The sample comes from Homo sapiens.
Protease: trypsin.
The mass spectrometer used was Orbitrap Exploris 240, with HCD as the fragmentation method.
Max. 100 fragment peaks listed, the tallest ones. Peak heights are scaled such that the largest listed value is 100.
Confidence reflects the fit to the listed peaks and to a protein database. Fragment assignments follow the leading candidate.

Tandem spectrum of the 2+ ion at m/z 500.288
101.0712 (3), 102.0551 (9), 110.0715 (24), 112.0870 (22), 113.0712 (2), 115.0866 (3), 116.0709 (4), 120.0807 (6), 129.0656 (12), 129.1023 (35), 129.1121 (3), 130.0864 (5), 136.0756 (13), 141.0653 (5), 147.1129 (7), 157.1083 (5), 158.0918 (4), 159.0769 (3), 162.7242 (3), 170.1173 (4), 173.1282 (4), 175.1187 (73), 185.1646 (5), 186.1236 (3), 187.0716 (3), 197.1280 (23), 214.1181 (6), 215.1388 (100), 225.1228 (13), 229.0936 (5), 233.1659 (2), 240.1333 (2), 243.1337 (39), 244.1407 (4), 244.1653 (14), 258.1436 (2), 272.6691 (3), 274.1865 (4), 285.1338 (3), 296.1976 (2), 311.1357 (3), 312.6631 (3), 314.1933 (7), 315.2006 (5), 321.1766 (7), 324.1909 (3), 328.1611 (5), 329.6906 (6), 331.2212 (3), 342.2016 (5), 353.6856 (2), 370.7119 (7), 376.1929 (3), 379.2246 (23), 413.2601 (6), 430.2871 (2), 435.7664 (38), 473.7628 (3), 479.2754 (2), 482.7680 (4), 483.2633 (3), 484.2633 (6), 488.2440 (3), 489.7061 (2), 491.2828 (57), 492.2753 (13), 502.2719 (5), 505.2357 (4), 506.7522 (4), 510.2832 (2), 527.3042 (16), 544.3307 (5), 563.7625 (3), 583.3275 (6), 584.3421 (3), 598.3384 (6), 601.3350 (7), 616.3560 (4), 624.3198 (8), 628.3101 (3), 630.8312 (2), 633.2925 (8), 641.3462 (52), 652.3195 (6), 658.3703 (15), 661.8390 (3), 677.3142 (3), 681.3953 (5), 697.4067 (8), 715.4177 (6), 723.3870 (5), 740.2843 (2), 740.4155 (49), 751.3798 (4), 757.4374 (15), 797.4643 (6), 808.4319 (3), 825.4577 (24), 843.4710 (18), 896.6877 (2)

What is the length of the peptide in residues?
The peptide is 8 residues long.

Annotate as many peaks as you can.
- 215.1388: a2
- 175.1187: y1
- 491.2828: p-H2O 2+
- 641.3462: y5-NH3
- 740.4155: y6-NH3
- 243.1337: b2
- 435.7664: y7 2+
- 825.4577: b7
- 379.2246: y6 2+
- 112.0870: imm(R-NH3)
- 527.3042: y4-NH3
- 757.4374: y6
- 658.3703: y5
- 225.1228: b2-H2O
- 102.0551: a1
- 370.7119: y6-NH3 2+
- 314.1933: y2-NH3
- 321.1766: y5-NH3 2+
- 329.6906: y5 2+
- 214.1181: internal-VN
- 797.4643: a7
- 413.2601: y3-NH3
- 484.2633: internal-NNVR
- 328.1611: internal-VNN
- 157.1083: y1-H2O
- 544.3307: y4
- 342.2016: b3
- 229.0936: internal-NN
- 158.0918: y1-NH3
- 331.2212: y2
- 272.6691: y4 2+
- 324.1909: b3-H2O
- 186.1236: internal-VN-CO
- 129.1121: imm(R)
- 808.4319: b7-NH3
- 430.2871: y3

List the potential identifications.
EIVNNVRR
Conf.: 99%
Other candidates: nothing close

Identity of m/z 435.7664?
m/z: 435.7664 | Ion: y7 2+ | Description: the last 7 residues (IVNNVRR), charge 2+

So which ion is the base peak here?
That's a2 at m/z 215.1388, in other words the first 2 residues (EI), charge 1+, minus CO.